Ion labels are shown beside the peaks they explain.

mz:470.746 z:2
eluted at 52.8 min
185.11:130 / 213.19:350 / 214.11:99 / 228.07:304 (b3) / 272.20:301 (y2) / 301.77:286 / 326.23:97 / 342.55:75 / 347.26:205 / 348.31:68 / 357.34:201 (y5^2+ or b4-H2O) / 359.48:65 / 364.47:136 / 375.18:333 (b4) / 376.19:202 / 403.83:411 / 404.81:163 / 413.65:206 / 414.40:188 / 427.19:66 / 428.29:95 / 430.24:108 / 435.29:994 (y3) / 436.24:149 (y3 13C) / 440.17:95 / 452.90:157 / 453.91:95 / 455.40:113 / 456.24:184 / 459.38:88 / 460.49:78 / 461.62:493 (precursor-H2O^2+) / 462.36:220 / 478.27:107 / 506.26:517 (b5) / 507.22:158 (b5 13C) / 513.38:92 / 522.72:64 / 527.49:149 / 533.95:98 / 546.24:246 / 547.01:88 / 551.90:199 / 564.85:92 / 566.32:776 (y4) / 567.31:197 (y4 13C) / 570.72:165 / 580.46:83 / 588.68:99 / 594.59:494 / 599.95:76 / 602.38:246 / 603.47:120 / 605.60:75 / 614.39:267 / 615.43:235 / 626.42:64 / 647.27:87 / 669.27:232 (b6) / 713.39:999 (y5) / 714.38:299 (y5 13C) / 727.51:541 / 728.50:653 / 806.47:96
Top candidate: GGIFMYPR (confidence 0.75); GGLFMYPR (confidence 0.20)
The I/L forms fit the peaks equally well.
Neutral mass: 939.477 Da

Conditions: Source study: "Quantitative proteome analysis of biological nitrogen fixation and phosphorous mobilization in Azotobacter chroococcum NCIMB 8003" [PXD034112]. Label-free quantitative proteomics of the free-living diazotroph Azotobacter chroococcum grown under nitrogen-fixing (diazotrophic) and/or phosphorus-mobilizing conditions. Cells were sampled at matched growth and consumption rates to compare proteome changes between conditions. The dataset was later reanalysed to test how statistical methods affect functional enrichment. Sample conditions: organism: Azotobacter chroococcum; strain: NCIMB 8003; material: cells. The proteins were cleaved with trypsin. Spectra were acquired by CID fragmentation; the instrument was Orbitrap Fusion. MS2 resolution: low (0.5 m/z tolerance).